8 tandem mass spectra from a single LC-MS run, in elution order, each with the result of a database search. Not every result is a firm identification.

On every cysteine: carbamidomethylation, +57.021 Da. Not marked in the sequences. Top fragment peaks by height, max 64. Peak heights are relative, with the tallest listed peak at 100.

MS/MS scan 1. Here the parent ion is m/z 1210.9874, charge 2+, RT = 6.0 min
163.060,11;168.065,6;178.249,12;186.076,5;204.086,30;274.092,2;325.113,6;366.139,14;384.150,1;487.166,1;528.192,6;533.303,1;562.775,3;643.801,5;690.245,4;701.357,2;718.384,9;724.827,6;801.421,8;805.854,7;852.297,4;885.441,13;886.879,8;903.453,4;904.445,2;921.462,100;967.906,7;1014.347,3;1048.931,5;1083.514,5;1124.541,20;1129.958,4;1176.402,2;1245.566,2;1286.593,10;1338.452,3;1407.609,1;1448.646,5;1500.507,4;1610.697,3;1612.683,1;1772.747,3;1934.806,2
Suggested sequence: none found

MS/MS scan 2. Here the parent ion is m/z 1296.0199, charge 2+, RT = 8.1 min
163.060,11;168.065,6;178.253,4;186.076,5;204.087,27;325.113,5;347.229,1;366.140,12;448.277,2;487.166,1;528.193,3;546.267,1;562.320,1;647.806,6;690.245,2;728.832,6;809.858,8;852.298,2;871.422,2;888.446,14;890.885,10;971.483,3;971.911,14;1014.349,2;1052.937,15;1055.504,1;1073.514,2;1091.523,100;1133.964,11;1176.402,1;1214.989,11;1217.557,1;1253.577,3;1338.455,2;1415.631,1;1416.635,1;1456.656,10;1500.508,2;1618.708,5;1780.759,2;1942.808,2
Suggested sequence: no reliable match

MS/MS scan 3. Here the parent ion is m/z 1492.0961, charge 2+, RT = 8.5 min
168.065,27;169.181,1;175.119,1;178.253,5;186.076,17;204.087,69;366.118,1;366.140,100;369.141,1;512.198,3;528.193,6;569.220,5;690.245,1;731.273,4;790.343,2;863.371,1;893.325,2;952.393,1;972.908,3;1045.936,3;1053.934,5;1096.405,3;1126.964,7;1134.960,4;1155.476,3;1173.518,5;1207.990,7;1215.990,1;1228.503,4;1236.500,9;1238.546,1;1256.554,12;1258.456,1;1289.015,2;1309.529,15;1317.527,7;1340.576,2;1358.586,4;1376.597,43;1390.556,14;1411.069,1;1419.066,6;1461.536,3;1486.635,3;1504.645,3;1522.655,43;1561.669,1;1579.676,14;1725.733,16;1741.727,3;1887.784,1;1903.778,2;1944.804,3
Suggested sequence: unknown

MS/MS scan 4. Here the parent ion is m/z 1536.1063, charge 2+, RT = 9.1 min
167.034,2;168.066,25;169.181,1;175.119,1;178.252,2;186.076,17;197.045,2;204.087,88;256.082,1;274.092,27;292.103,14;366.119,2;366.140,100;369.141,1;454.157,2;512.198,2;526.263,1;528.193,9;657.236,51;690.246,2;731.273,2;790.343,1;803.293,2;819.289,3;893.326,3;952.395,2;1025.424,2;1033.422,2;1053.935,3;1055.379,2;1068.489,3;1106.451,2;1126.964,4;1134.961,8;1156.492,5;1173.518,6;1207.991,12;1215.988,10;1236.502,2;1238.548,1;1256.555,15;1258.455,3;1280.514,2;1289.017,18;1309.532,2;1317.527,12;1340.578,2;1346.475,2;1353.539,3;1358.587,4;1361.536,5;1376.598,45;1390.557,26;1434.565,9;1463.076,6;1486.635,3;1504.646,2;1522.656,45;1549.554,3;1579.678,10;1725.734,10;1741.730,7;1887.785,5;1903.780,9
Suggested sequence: EEQFN[+1897.6821]STYR
Confidence: 0.90
Chemical formula: C123H191N19O71; Explained intensity: 70%; Residues whose order the peaks leave open: E1-N5, S6-Y8
Identified fragments: {"168.07": "ox HexNAc-2H2O", "175.12": "y(1)", "186.08": "ox HexNAc-H2O", "204.09": "ox HexNAc", "274.09": "ox NeuAc-H2O", "292.10": "ox NeuAc", "366.14": "ox HexHexNAc", "369.14": "b(3)-H2O", "512.20": "ox HexHexNAcFuc", "526.26": "y(4)", "528.19": "ox Hex2HexNAc", "657.24": "ox HexHexNAcNeuAc", "790.34": "Y2++", "952.40": "Y4++", "1033.42": "Y5++", "1173.52": "Y0", "1376.60": "Y1", "1522.66": "Y1+Fuc", "1579.68": "Y2", "1725.73": "Y2+Fuc", "1741.73": "Y3", "1903.78": "Y4"}

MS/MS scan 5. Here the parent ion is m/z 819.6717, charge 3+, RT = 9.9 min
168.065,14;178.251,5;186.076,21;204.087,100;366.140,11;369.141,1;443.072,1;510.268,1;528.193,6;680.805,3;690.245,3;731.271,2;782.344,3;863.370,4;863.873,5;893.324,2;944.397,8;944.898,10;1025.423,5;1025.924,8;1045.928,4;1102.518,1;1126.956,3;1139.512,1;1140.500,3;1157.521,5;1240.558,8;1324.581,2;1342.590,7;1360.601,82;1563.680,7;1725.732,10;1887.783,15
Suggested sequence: none found

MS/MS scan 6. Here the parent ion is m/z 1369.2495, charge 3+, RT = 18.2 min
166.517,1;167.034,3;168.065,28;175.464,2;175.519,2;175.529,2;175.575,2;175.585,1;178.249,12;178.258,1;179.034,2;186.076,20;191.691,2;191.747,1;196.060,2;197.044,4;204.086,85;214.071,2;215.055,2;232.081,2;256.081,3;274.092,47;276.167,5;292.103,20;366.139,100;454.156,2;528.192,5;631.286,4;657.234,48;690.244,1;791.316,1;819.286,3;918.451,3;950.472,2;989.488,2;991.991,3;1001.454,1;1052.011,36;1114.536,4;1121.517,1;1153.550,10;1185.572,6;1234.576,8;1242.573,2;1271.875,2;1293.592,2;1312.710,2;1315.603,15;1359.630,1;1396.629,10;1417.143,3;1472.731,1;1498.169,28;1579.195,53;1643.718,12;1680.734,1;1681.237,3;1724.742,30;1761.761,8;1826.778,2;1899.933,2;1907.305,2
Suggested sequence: KVCQDCPLLAPLN[+2204.7724]DTR as its M+1 isotope
Confidence: 0.90
Chemical formula: C163H270N30O87S2; Explained intensity: 68%; Residues whose order the peaks leave open: K1-D5, P7-L8, P11-D14, T15-R16
Identified fragments: {"168.07": "ox HexNAc-2H2O", "186.08": "ox HexNAc-H2O", "204.09": "ox HexNAc", "274.09": "ox NeuAc-H2O", "276.17": "y(2)", "292.10": "ox NeuAc", "366.14": "ox HexHexNAc", "528.19": "ox Hex2HexNAc", "631.29": "b(5)", "657.23": "ox HexHexNAcNeuAc", "791.32": "b(6)", "950.47": "Y0++", "1001.45": "b(8)", "1052.01": "Y1++", "1114.54": "b(9)", "1153.55": "Y2++", "1185.57": "b(10)", "1234.58": "Y3++", "1315.60": "Y4++", "1396.63": "Y5++", "1899.93": "Y0"}

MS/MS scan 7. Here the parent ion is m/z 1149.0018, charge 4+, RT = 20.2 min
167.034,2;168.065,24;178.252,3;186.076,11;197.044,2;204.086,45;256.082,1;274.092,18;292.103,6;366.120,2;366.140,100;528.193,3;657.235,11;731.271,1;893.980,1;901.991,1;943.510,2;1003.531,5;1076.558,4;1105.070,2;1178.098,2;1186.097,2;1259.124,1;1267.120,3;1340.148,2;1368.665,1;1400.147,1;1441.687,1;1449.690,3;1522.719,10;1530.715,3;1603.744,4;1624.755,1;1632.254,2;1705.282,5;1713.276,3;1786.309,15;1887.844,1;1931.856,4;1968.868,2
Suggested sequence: unidentified

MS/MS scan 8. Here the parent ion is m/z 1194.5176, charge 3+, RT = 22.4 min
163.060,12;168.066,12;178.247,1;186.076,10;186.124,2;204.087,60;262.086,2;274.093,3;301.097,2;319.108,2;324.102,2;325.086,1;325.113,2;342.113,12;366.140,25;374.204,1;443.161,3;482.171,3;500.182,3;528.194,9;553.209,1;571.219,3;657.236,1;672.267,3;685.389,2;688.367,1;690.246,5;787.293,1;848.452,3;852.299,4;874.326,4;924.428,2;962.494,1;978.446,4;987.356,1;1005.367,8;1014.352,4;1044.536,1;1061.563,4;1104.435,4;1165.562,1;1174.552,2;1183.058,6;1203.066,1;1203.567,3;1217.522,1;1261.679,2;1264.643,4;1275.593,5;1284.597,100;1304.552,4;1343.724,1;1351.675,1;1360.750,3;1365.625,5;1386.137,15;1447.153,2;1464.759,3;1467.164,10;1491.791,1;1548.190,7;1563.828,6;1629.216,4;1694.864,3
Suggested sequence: STGKPTLYN[+1216.4229]VSLVMSDTAGTCY
Confidence: 0.90
Chemical formula: C147H237N27O71S2; Explained intensity: 83%; Residues whose order the peaks leave open: S1-K4, P5-L7, C21-Y22
Identified fragments: {"168.07": "ox HexNAc-2H2O", "186.08": "ox HexNAc-H2O", "186.12": "internal GK", "204.09": "ox HexNAc", "262.09": "internal TC", "301.10": "internal GTC-H2O", "319.11": "internal GTC", "324.10": "y(2)-H2O", "342.11": "y(2)", "366.14": "ox HexHexNAc", "374.20": "b(4)", "443.16": "y(3)", "482.17": "y(4)-H2O", "500.18": "y(4)", "528.19": "ox Hex2HexNAc", "553.21": "y(5)-H2O", "571.22": "y(5)", "672.27": "y(6)", "685.39": "b(7)", "688.37": "internal PTLYNV", "787.29": "y(7)", "848.45": "b(8)", "874.33": "y(8)", "924.43": "Y2+++", "962.49": "b(9)", "978.45": "Y3+++", "987.36": "y(9)-H2O", "1005.37": "y(9)", "1044.54": "b(10)-NH3", "1061.56": "b(10)", "1104.44": "y(10)", "1183.06": "Y0++", "1217.52": "y(11)", "1261.68": "b(12)", "1284.60": "Y1++", "1304.55": "y(12)", "1343.72": "b(13)-NH3", "1360.75": "b(13)", "1386.14": "Y2++", "1467.16": "Y3++", "1491.79": "b(14)", "1548.19": "Y4++", "1629.22": "Y5++"}

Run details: organism=Homo sapiens. The sample: material: blood plasma IgG; clinical group: healthy control. Peptides were generated by digestion with trypsin. Recorded with HCD fragmentation (instrument: Orbitrap Fusion Lumos).